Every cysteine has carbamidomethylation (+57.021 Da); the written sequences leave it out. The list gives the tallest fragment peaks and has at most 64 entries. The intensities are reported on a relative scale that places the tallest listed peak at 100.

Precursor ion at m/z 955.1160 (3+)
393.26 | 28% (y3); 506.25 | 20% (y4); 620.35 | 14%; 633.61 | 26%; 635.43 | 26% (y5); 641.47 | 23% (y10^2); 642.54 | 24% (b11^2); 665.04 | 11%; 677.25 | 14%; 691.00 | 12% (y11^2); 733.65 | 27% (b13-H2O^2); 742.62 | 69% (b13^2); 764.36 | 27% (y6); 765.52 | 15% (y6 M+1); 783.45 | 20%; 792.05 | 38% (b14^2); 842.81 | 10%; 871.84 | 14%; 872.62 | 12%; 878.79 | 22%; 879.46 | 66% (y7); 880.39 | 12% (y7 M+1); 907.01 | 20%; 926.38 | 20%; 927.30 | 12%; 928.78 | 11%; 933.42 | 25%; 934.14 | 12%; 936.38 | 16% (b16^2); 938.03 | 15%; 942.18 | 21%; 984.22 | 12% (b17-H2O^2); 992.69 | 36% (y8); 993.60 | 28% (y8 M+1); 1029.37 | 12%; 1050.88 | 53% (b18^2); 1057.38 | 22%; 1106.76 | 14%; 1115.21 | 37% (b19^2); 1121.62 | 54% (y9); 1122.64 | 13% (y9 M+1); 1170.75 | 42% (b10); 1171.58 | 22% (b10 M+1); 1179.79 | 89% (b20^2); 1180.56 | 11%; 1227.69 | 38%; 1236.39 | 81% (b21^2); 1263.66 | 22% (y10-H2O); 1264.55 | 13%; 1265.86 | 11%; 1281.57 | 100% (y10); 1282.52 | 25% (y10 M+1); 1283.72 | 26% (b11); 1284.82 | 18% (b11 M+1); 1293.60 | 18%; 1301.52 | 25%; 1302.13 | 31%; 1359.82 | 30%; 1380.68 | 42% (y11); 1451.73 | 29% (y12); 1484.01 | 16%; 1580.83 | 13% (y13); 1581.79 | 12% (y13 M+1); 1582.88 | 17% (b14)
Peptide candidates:
1) EQAEELRNSLIEAVCELDEELMDK: 0.99
Elemental formula: C118H195N31O47S2
Monoisotopic mass: 2862.3263 Da
Error: -0.0 ppm
Explained intensity: 69%
Bonds covered: 12 of 23
Protein match: Elongation factor G (fusA, P80868)
Organism: Bacillus subtilis
Precursor neutral mass: 2862.326 Da
Order taken from the database: E1-L10, M22-K24

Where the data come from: The sample analysed here came from Bacillus subtilis subsp. subtilis str. 168. Conditions of this sample: strain: 168 trp+; material: cells; extract: Lys-C digest; method: LTQ Orbitrap Elite, CID. Tandem mass spectra were obtained by CID. Fragments were measured at unit resolution, so match them within 0.5 m/z.